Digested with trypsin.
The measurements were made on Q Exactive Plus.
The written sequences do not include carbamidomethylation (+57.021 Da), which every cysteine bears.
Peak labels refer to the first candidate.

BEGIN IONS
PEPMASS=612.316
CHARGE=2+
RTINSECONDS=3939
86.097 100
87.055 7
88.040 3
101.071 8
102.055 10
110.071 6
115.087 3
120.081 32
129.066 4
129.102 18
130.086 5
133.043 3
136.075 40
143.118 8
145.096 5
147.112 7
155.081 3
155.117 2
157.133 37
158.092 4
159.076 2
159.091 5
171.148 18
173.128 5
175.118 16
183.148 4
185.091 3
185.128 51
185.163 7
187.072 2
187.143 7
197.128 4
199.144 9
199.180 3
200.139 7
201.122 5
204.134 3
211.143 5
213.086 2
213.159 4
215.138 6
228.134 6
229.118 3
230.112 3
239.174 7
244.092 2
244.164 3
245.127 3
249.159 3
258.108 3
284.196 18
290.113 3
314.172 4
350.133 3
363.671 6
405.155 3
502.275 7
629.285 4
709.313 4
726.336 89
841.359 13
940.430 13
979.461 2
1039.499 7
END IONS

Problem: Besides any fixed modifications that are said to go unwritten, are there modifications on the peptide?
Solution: The answer is no.

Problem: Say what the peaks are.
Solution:
- y1+ +R, 175.118
- y4+ +FCF, 629.285
- y5+ +P, 726.336
- y5++, 363.671
- y6+ +D, 841.359
- y7+ +V, 940.430
- y8+ +V, 1039.499
- b2+ +AL, 185.128
- b3+ +V, 284.196
- y1-NH3+, 158.092
- y5-NH3+, 709.313
- a2+, 157.133
- internal VV-CO, 171.148
- internal DP-CO, 185.091
- internal LV-CO, 185.163
- internal VV, 199.144
- internal DP, 213.086
- internal LV, 213.159
- internal PF, 245.127
- internal VVD, 314.172
- internal PFC, 405.155
- immonium L/I, 86.097
- immonium D, 88.040
- immonium F, 120.081
- immonium C(cam), 133.043

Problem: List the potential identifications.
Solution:
- ALVVDPFCFR	99%

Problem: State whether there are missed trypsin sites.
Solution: No site was missed.

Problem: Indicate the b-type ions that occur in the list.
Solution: b2 and b3.